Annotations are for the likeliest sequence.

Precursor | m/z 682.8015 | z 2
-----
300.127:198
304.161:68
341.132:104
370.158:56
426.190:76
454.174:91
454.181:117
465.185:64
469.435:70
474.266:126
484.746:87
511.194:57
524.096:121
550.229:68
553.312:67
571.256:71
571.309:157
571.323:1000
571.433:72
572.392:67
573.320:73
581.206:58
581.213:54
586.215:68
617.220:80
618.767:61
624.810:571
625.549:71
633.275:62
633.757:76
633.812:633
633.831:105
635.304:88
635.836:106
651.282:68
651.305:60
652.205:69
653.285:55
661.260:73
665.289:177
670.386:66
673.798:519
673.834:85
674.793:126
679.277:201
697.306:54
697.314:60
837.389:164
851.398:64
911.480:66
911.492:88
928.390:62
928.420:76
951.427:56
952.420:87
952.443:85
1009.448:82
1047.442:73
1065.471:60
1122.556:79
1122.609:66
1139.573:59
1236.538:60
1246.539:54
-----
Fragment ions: 304.16 = y_2, 474.27 = y_4, 571.32 = y_5, 670.39 = y_6, 837.39 = y_7, 951.43 = y_9, 1065.47 = y_11, 1236.54 = y_14, 618.77 = y_14^2, 300.13 = b_4, 553.31 = y_5-H2O, 454.17 = b_7-NH3, 511.19 = b_8-NH3, 633.81 = precursor-H3PO4^2, 673.80 = precursor-H2O^2
Best match: QGGGGGGGS[Phospho]VPGIER - 99%
Modified residues: phosphorylation on S9
Calculated monoisotopic mass: 1363.5882 Da
Precursor error: +0.2 ppm
Explained intensity: 42%
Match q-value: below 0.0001
Protein match: Heterogeneous nuclear ribonucleoprotein M (HNRNPM, P52272)
Location: 389-403
Precursor neutral mass: 1363.588 Da
Order taken from the database: G12-I13, E14-R15

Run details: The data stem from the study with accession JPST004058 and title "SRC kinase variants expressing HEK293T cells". Sample organism: Homo sapiens. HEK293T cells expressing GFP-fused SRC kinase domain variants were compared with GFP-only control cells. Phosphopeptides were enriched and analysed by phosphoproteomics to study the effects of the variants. Conditions of this sample: strain: HEK293T; material: cell lysate; extract: TiO2 phosphopeptide enrichment; genotype: GFP only (control). Protease used: trypsin.